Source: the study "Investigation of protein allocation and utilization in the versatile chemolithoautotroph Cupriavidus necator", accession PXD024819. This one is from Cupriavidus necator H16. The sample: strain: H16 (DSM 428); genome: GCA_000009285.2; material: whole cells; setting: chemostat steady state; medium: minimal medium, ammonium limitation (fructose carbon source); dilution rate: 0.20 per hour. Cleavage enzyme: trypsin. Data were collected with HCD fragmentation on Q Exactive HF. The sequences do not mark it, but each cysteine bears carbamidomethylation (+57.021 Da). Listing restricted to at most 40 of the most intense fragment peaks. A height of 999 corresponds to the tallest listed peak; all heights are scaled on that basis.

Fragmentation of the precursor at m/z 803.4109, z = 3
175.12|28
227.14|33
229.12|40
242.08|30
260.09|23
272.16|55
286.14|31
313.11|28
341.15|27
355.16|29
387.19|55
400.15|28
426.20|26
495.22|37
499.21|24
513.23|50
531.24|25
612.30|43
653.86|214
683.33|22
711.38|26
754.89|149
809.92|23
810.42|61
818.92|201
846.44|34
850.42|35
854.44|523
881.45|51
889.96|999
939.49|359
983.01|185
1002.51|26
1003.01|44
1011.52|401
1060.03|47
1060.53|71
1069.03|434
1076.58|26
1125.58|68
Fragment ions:
y1	175.12
internal LD	229.12
internal DGS-H2O	242.08
internal DGS	260.09
b3	272.16
internal LDG	286.14
b4	387.19
b5-H2O	426.20
b6-H2O	513.23
b6	531.24
b7-H2O	612.30
y11^2+	653.86
b8-H2O	683.33
y12^2+	711.38
y13^2+	754.89
y14-H2O^2+	809.92
y14-NH3^2+	810.42
y14^2+	818.92
y7-NH3	850.42
y15^2+	854.44
y16-NH3^2+	881.45
y16^2+	889.96
y17^2+	939.49
y18^2+	983.01
y19-H2O^2+	1002.51
y19-NH3^2+	1003.01
y19^2+	1011.52
y20-H2O^2+	1060.03
y20-NH3^2+	1060.53
y20^2+	1069.03
y9-NH3	1076.58
y21^2+	1125.58
Proposed sequence: SALDGSVAAQSDNVLIYATSNRR 99%
Theoretical neutral mass: 2407.2092 Da
Share of listed intensity explained: 95%
Backbone bonds with an ion: 12 of 22
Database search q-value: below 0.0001
From protein: ATP-binding protein (H16_A3262, Q0K6N5)
Position in protein: 163-185
Taxon: Cupriavidus necator
Measured neutral mass: 2407.211 Da